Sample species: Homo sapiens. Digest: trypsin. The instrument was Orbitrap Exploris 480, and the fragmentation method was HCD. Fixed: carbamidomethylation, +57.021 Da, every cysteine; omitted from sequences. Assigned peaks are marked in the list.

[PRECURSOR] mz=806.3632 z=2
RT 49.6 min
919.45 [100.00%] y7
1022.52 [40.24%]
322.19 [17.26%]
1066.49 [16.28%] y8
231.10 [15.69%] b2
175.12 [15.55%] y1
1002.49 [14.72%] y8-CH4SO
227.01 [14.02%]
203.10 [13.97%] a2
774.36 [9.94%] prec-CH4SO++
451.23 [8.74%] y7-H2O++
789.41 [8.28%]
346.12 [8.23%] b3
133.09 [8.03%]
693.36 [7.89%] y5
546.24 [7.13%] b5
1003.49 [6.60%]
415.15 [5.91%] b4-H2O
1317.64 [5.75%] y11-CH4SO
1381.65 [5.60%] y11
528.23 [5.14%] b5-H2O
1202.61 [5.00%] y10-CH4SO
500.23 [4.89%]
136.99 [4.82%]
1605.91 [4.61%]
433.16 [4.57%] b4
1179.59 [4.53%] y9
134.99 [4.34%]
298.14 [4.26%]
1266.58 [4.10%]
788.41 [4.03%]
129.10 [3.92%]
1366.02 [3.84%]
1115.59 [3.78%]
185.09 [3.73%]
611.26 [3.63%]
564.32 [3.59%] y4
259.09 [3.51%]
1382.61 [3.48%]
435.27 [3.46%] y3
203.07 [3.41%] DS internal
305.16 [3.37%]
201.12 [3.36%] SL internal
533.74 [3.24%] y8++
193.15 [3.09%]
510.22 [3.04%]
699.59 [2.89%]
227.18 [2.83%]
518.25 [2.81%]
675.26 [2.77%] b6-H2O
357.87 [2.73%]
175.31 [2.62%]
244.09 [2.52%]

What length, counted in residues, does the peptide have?
A total of 13 residues.

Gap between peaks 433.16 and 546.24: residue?
It works out to 113.08, which fits leucine or isoleucine (L/I) (residue mass 113.08).

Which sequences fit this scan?
TEDSLM[Oxidation]PEEEFLR
Reliability: probable, 95%